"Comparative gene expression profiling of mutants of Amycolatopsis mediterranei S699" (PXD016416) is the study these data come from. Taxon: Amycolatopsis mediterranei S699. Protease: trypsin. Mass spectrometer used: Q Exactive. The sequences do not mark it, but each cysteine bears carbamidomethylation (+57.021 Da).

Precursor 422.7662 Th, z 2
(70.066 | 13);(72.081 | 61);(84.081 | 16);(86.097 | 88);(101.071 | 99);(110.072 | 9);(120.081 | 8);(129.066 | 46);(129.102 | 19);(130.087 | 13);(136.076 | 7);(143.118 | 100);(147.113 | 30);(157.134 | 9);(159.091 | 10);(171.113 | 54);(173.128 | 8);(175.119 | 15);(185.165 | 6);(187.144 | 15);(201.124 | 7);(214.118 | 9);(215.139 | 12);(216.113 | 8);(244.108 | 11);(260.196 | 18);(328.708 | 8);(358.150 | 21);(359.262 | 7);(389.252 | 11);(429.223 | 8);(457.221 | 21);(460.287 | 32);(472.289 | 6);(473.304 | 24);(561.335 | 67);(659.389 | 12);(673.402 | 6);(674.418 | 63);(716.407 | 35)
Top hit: AVLTALTR
Confidence: near certain, 99%
Competing matches: none
Mods: none | Formula: C37H69N11O11 | Calculated mass: 843.5178 Da | Error: +0.1 ppm | Intensity explained: 52% | Bond coverage: 5 of 7 | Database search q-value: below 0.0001 | Source protein: Holliday junction branch migration complex subunit RuvB (ruvB, A0A9R0P077) | Location: 271-278 | Organism: Amycolatopsis mediterranei
Peak assignments: 143.118 -> a2, 86.097 -> imm L/I, 561.335 -> y5, 674.418 -> y6, 72.081 -> imm V, 171.113 -> b2, 460.287 -> y4, 187.144 -> int(LT-CO), 175.119 -> y1, 215.139 -> int(LT), 389.252 -> y3, 328.708 -> y6-H2O²⁺
Looks chimeric with: GAGWNVIK [z=2] - 129.066 -> b2, 147.113 -> y1, 260.196 -> y2, 359.262 -> y3, 473.304 -> y4, 659.389 -> y5, 716.407 -> y6